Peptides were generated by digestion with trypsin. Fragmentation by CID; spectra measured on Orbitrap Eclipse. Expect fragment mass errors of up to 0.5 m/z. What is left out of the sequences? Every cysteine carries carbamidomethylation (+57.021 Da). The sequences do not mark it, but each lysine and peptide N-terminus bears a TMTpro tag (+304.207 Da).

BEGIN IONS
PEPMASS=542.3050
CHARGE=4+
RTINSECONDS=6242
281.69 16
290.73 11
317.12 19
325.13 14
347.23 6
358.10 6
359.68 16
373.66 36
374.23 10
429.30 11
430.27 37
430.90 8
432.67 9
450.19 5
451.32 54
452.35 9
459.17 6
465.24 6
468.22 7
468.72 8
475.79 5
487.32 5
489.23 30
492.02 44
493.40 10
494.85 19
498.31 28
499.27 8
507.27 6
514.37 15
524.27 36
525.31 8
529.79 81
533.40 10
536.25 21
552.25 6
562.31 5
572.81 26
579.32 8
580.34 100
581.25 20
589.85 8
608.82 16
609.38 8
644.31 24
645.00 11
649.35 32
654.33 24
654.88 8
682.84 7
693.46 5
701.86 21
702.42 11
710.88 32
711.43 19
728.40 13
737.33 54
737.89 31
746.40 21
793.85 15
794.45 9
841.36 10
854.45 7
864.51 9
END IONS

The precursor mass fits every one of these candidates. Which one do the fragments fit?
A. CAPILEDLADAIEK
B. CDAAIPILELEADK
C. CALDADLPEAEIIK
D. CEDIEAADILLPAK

CAPILEDLADAIEK, labeled A.

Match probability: 99%
Peak assignments:
451.32 → y1
580.34 → y2
290.73 → y2++
693.46 → y3
347.23 → y3++
475.79 → y6++
589.85 → y8++
654.33 → y9++
710.88 → y10++
465.24 → b1
536.25 → b2
746.40 → b4
552.25 → b7++
608.82 → b8++
644.31 → b9++
737.33 → b11++
793.85 → b12++
562.31 → y2-H2O
701.86 → b10++ or y10-H2O++
728.40 → b4-H2O or b11-H2O++
452.35 → y1 13C
581.25 → y2 13C